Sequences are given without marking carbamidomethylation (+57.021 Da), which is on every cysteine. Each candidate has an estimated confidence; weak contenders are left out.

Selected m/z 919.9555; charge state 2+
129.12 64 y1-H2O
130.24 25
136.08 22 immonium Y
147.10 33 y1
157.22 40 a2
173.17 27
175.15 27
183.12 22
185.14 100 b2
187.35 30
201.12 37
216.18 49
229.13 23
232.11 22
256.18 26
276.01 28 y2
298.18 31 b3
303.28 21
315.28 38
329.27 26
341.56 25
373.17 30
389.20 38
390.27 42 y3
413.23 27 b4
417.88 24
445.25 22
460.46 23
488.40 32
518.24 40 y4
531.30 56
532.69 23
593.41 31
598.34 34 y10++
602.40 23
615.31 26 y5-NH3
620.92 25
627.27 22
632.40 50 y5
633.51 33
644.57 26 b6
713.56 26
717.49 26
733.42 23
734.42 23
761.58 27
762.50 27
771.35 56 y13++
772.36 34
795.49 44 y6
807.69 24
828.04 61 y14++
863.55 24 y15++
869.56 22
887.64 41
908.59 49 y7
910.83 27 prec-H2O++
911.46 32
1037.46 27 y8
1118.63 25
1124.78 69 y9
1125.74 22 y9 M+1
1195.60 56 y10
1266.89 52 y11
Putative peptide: LAIDCAASELYNKNEK - 0.99
Elemental formula: C78H127N21O28S | Theoretical neutral mass: 1837.8880 Da | Precursor mass error: +4.6 ppm | Intensity explained: 49% | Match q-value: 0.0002 | Neutral mass: 1837.896 Da | Order not shown by the fragments: none

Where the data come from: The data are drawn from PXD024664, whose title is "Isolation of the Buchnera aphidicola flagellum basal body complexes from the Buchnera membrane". Taxonomy: Buchnera aphidicola str. APS (Acyrthosiphon pisum). Sample details: strain: APS (symbiont of Acyrthosiphon pisum); material: Buchnera cells isolated from pea aphids; host: Acyrthosiphon pisum line LSR1, 4th instar. Proteins were digested with trypsin. The instrument was Orbitrap Fusion. Fragments were measured at unit resolution, so match them within 0.5 m/z.